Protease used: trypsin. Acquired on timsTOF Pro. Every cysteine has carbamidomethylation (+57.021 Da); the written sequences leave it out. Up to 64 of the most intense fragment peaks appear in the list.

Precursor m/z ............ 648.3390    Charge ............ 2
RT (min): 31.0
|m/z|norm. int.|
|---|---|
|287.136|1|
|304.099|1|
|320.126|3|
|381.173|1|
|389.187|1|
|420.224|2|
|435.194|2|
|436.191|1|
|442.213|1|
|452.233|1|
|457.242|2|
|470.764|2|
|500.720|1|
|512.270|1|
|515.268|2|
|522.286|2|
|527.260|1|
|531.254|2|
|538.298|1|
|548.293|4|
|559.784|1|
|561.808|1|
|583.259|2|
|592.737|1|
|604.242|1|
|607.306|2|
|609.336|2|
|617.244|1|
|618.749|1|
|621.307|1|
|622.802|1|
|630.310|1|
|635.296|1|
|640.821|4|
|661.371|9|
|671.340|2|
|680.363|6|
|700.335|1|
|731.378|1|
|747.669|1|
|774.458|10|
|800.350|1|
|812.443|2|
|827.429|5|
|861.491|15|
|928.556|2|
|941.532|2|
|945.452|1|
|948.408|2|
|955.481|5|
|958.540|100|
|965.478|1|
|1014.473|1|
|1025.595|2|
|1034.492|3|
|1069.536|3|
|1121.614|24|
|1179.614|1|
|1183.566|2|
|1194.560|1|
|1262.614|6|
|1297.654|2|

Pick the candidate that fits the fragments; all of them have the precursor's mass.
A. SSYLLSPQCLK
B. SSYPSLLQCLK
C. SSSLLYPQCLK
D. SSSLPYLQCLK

B - SSYPSLLQCLK.

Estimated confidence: almost certain
Interpreted peaks:
y3	420.224
y4	548.293
y5	661.371
y6	774.458
y7	861.491
y8	958.540
y9	1121.614
b4	435.194
b6	635.296
y4-NH3	531.254
y8-H2O 2+	470.764
b3-H2O	320.126
int(LLQC)	515.268